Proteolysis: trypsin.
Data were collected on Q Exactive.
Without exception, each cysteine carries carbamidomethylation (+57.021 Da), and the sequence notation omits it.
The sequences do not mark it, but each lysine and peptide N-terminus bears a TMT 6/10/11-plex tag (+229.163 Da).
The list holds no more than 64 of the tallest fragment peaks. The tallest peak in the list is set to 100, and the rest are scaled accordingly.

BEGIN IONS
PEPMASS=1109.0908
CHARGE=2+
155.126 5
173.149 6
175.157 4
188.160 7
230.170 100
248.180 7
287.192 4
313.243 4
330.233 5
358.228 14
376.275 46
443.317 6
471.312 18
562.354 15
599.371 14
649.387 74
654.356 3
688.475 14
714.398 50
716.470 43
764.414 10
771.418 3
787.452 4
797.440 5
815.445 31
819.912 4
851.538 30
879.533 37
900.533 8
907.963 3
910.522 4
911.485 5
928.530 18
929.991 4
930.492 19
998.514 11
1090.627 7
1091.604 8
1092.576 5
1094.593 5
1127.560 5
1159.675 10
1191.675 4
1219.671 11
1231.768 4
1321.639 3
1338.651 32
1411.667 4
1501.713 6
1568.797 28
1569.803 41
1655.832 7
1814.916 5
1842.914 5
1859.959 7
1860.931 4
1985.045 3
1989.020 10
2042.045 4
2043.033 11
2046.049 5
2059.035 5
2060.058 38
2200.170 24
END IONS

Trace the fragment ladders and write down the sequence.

For precursor m/z 1109.0908 and charge 2+: neutral mass 2216.167 Da.

y ladder, read from the C-terminal end, beginning with water plus a proton (19.018):
y1 376.275: +357.257 = K(+229.16)
y2 562.354: +186.079 = W
y3 649.387: +87.033 = S
y4 764.414: +115.027 = D
y5 911.485: +147.071 = F
y6 998.514: +87.029 = S
y7 1127.560: +129.046 = E
y9 1338.651: +211.091 = perhaps N + P (order unknown)
y10 1501.713: +163.062 = Y
Mass difference, last y ion to MH+: 715.46 = perhaps E + K(+229.16), after taking off the terminal +229.16 (order unknown)

b ions: N-terminus first, starting mass one proton (1.007):
b2 716.470: +715.463 = perhaps E + K(+229.16), after taking off the terminal +229.16 (order unknown)
b3 879.533: +163.063 = Y
b5 1090.627: +211.094 = perhaps N + P (order unknown)
b6 1219.671: +129.044 = E
b? 1568.797: +349.126 = perhaps W + Y (order unknown)
b? 1655.832: +87.035 = S
Spacing between the final b ion and MH+ minus water: 543.33 = perhaps K(+229.16) + W (order unknown)

Sequence with mass gaps: [gap 715.463]Y[gap 211.094]ESFDSWK.

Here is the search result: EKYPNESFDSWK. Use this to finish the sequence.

[+229.1629]-EK[+229.1629] accounts for the 715.463 gap (calc. 715.463).
PN accounts for the 211.094 gap (calc. 211.096).
Calculated mass 2216.172 Da; observed 2216.167 Da.

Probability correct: 99%
Fragment assignments: {"y1": 376.275, "y2": 562.354, "y3": 649.387, "y4": 764.414, "y5": 911.485, "y6": 998.514, "y7": 1127.560, "y9": 1338.651, "y10": 1501.713, "y11^2": 929.991, "b2": 716.470, "b3": 879.533, "b5": 1090.627, "b6": 1219.671, "b9": 1568.797, "b10": 1655.832, "b10-17^2": 819.912, "a2": 688.475, "a3": 851.538, "a6": 1191.675, "tag ion": 230.170, "b9+i": 1569.803}